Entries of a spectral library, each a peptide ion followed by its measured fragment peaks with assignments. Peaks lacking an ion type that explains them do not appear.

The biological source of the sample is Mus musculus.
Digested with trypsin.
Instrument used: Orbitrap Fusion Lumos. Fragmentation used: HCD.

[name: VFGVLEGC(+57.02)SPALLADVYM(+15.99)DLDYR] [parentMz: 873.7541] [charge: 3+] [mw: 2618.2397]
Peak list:
120.081=18 = imm F;
136.076=21 = imm Y;
175.119=12 = y1;
219.149=16 = a2;
247.144=13 = b2;
256.129=5 = int. SPA;
282.181=9 = int. PAL;
300.155=9 = int. LEG;
304.166=25 = b3;
321.156=7 = y2-NH3;
338.182=100 = y2;
375.239=11 = a4;
403.234=5 = b4;
417.250=5 = int. FGVL;
453.209=10 = y3;
566.293=23 = y4;
681.320=17 = y5;
764.358=17 = y6-CH4SO;
828.355=10 = y6;
927.420=50 = y7-CH4SO;
931.434=7 = b9-H2O;
949.444=11 = b9;
991.418=15 = y7;
1026.489=23 = y8-CH4SO;
1090.488=7 = y8;
1117.533=17 = b11;
1141.515=32 = y9-CH4SO;
1205.513=9 = y9;
1212.553=28 = y10-CH4SO;
1230.618=9 = b12;
1276.552=7 = y10;
1325.639=17 = y11-CH4SO
Confidence in the match: 99%

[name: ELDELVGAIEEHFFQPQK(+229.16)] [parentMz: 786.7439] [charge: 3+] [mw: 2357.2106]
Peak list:
120.081=6 = imm F;
215.139=22 = a2;
217.082=4 = int. DE-CO;
225.123=11 = b2-H2O;
228.134=4 = int. VGA;
229.118=7 = int. LD;
230.170=18 = intact tag;
243.134=13 = b2;
245.077=34 = int. DE;
257.140=4 = int. HF-CO;
259.093=3 = int. EE;
267.109=7 = int. EH;
285.135=6 = int. HF;
340.150=19 = b3-H2O;
358.161=19 = b3;
376.276=37 = y1;
378.141=4 = int. EEH-H2O;
396.151=5 = int. EEH;
414.176=3 = int. EHF;
469.193=8 = b4-H2O;
487.204=7 = b4;
504.334=8 = y2;
560.262=5 = int. HFFQ;
580.825=5 = y7^2;
601.387=100 = y3;
711.435=5 = y4-H2O;
712.419=14 = y4-NH3;
729.445=14 = y4;
830.438=9 = y12^2;
876.514=33 = y5;
879.971=4 = y13^2;
1006.555=4 = y6-NH3;
1023.582=27 = y6;
1160.639=10 = y7;
1289.681=4 = y8;
1418.724=4 = y9
Confidence in the match: 99%

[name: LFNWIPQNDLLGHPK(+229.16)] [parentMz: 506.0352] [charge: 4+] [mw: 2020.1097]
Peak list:
120.081=10 = imm F;
159.092=6 = imm W;
167.093=4 = int. GH-CO;
195.088=4 = int. GH;
198.123=2 = int. PQ-CO;
226.119=9 = int. PQ;
230.077=4 = int. ND;
230.170=7 = intact tag;
233.165=12 = a2;
237.168=3 = y2^2;
261.160=10 = b2;
262.119=7 = int. FN;
273.135=10 = int. NW-CO;
301.130=5 = int. NW;
305.698=3 = y3^2;
308.172=2 = int. LGH;
334.208=2 = y4^2;
340.162=3 = int. PQN;
343.161=4 = int. NDL;
358.136=2 = int. QND;
375.203=15 = b3;
376.276=14 = y1;
390.750=3 = y5^2;
414.214=3 = int. NWI;
447.292=2 = y6^2;
448.198=3 = int. FNW;
449.925=2 = y10^3;
455.189=8 = int. PQND;
473.328=100 = y2;
533.287=8 = a4;
544.256=2 = b4-NH3;
561.282=5 = b4;
561.827=4 = y8^2;
568.273=3 = int. PQNDL;
610.387=4 = y3;
617.345=3 = y9-NH3^2;
625.856=2 = y9^2;
667.409=15 = y4;
674.381=5 = y10^2;
780.492=7 = y5;
893.576=2 = y6;
1122.644=2 = y8
Confidence in the match: 99%

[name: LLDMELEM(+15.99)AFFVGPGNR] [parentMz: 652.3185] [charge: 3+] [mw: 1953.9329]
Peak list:
120.081=100 = imm F;
175.119=13 = y1;
199.180=28 = a2;
215.139=6 = int. EL-CO;
219.080=12 = int. M(+15.99)A;
222.122=6 = y4^2;
227.175=12 = b2;
243.134=8 = int. EL;
247.074=5 = int. DM;
259.075=7 = int. EM(+15.99)-H2O;
261.090=4 = int. ME;
272.135=4 = y2-NH3;
277.085=9 = int. EM(+15.99);
342.202=15 = b3;
346.183=10 = y3;
376.117=15 = int. DME;
390.170=6 = int. LEM(+15.99);
426.209=10 = y4-NH3;
443.236=28 = y4;
483.231=20 = y5-NH3;
489.202=9 = int. LDME;
500.257=96 = y5;
574.291=5 = a5;
599.326=57 = y6;
602.285=16 = b5;
715.369=7 = b6;
746.394=62 = y7;
844.410=10 = b7;
893.460=26 = y8;
964.499=13 = y9;
991.446=6 = b8;
1047.536=7 = y10-CH4SO;
1176.578=8 = y11-CH4SO
Confidence in the match: 99%

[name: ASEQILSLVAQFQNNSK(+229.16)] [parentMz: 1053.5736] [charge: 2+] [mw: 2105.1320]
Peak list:
120.081=23 = imm F;
159.076=10 = b2;
230.170=100 = intact tag;
270.109=21 = b3-H2O;
345.140=44 = int. SEQ;
355.235=9 = int. QIL;
376.276=69 = y1;
398.166=10 = b4-H2O;
416.178=31 = b4;
463.307=40 = y2;
529.262=24 = b5;
577.351=37 = y3;
691.393=56 = y4;
819.453=33 = y5;
966.520=50 = y6;
1077.553=22 = y7-NH3;
1078.557=22 = y7-NH3 M+1;
1094.578=23 = y7;
1148.588=32 = y8-NH3;
1165.615=59 = y8;
1166.619=77 = y8 M+1;
1264.685=19 = y9;
1377.770=12 = y10
Confidence in the match: 98%

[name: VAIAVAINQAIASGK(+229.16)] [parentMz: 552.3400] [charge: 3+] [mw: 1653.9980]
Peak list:
143.118=13 = a2;
157.134=10 = int. AI-CO;
171.113=20 = b2;
185.128=11 = int. AI;
228.134=4 = int. IN;
230.170=14 = intact tag;
242.150=9 = int. AVA;
243.109=15 = int. NQ;
256.166=8 = int. AIA;
284.197=16 = b3;
299.172=4 = int. AIN;
313.187=5 = int. QAI;
314.146=9 = int. NQA;
327.239=6 = a4;
355.234=22 = b4;
356.193=4 = int. INQ;
376.276=14 = y1;
427.230=7 = int. AINQ;
433.297=43 = y2;
454.303=9 = b5;
497.345=3 = a6;
502.319=3 = y3-H2O;
520.330=70 = y3;
525.340=20 = b6;
573.356=8 = y4-H2O;
591.367=100 = y4;
638.424=6 = b7;
686.440=4 = y5-H2O;
704.450=35 = y5;
775.487=15 = y6;
880.524=4 = b9;
903.546=3 = y7;
951.561=2 = b10;
1017.588=4 = y8
Confidence in the match: 99%